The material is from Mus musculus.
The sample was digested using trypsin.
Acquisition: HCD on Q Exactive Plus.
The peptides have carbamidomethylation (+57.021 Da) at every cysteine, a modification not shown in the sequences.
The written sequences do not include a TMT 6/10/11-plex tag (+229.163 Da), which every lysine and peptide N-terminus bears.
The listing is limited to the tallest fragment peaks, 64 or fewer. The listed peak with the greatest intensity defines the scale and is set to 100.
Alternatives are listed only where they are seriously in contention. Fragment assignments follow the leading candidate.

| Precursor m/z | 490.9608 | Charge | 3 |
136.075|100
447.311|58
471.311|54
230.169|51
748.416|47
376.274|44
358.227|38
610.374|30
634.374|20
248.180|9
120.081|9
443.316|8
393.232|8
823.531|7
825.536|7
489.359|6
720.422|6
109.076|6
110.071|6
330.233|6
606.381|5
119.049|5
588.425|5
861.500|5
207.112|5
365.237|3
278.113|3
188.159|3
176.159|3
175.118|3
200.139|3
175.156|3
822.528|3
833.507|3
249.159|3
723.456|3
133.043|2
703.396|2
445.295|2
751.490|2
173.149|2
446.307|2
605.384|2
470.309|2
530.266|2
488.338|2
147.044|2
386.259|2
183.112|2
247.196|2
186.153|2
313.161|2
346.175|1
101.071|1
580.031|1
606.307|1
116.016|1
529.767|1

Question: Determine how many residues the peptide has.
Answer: It has 8 residues.

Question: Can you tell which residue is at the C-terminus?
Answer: Lysine, symbol K.

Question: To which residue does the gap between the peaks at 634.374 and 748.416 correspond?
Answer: The observed gap, 114.042, agrees with the residue mass of asparagine (N), 114.043.

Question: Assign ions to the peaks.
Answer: 376.274 = y1+ | 447.311 = y2+ | 610.374 = y3+ | 723.456 = y4+ | 358.227 = b1+ | 471.311 = b2+ | 634.374 = b3+ | 748.416 = b4+ | 861.500 = b5+ | 330.233 = a1+ | 443.316 = a2+ | 606.381 = a3+ | 720.422 = a4+ | 833.507 = a5+ | 278.113 = internal-YN | 101.071 = Q immonium | 136.075 = Y immonium | 230.169 = intact tag

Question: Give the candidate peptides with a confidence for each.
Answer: QLYNIYAK
Estimated probability: 99%
Runners-up: none close

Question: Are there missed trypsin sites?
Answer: Zero missed sites.

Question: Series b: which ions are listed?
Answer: b1, b2, b3, b4 and b5.

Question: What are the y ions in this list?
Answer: y1, y2, y3 and y4.